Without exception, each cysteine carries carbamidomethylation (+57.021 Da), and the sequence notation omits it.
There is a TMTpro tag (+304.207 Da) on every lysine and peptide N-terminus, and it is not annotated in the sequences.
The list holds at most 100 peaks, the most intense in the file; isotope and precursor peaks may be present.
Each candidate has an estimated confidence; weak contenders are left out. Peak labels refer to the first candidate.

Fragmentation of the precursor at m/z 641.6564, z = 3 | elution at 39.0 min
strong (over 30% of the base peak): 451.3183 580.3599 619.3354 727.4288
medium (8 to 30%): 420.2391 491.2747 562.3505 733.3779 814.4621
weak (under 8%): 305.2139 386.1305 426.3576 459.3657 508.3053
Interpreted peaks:
305.2139 whole tag
420.2391 b1
451.3183 y1
491.2747 b2
562.3505 y2-H2O
580.3599 y2
619.3354 b3
727.4288 y3
733.3779 b4
814.4621 y4
Match: DAQNSSDSSFEK
Posterior probability: 99%
Modifications: only the fixed ones
Theoretical neutral mass: 1921.9514 Da
Mass error: -2.1 ppm
Measured neutral mass: 1921.947 Da
Residues whose order the peaks leave open: S5-S8

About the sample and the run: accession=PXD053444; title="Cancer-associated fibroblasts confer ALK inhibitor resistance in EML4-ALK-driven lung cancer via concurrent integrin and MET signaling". The analysed material came from Homo sapiens. Experimental condition: run type: fraction series; extract: whole proteome (no phospho-enrichment); tmt channels: vehicle (DMSO) or ALK inhibitor (AL1), monoculture or coculture with fibroblasts, 4 replicates each; fraction: 06. Protein cleavage by trypsin. Acquisition was done on Q Exactive.